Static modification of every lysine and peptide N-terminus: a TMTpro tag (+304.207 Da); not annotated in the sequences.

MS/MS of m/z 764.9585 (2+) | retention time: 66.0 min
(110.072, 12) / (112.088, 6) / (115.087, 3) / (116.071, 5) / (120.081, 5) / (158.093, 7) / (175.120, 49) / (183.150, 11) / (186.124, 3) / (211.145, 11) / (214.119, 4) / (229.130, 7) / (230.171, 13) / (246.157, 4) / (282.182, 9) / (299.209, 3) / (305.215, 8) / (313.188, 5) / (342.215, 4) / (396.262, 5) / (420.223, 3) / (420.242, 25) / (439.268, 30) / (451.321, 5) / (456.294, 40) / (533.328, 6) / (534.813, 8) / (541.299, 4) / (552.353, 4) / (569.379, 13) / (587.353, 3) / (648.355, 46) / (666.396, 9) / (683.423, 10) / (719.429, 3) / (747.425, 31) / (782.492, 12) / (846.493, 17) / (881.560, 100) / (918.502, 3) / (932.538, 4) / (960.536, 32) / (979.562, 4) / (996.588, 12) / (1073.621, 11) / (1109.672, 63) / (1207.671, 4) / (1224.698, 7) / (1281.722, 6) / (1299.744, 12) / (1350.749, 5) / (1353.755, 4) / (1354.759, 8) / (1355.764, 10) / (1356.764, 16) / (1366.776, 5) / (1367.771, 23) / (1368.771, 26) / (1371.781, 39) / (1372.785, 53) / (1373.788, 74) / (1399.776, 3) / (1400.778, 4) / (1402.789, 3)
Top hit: DLDVVNIPLAR
Certainty: 99%
PTMs: only the fixed ones
Formula: C62[13C]7H118N16[15N]2O20
Precursor error: +5.2 ppm
Bond coverage: 9 of 10
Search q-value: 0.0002
Organism: Mus musculus
Matched peaks: 175.12 -> y1, 246.16 -> y2, 456.29 -> y4, 569.38 -> y5, 683.42 -> y6, 342.22 -> y6++, 782.49 -> y7, 881.56 -> y8, 996.59 -> y9, 1109.67 -> y10, 420.24 -> b1, 533.33 -> b2, 648.36 -> b3, 747.43 -> b4, 846.49 -> b5, 960.54 -> b6, 1073.62 -> b7, 158.09 -> y1-NH3, 229.13 -> y2-NH3, 439.27 -> y4-NH3, 552.35 -> y5-NH3, 666.40 -> y6-NH3, 979.56 -> y9-NH3, 719.43 -> a4, 932.54 -> a6, 183.15 -> internal IP-CO, 186.12 -> internal VN-CO, 211.15 -> internal IP, 214.12 -> internal VN, 282.18 -> internal PLA, 313.19 -> internal VVN, 112.09 -> immonium R-NH3, 305.22 -> cleaved tag

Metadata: Source species: Mus musculus. Sample details: run type: fraction series; material: liver; fraction: 40. Proteins were proteolysed with trypsin. Instrument: Orbitrap Exploris 480; fragmentation: HCD.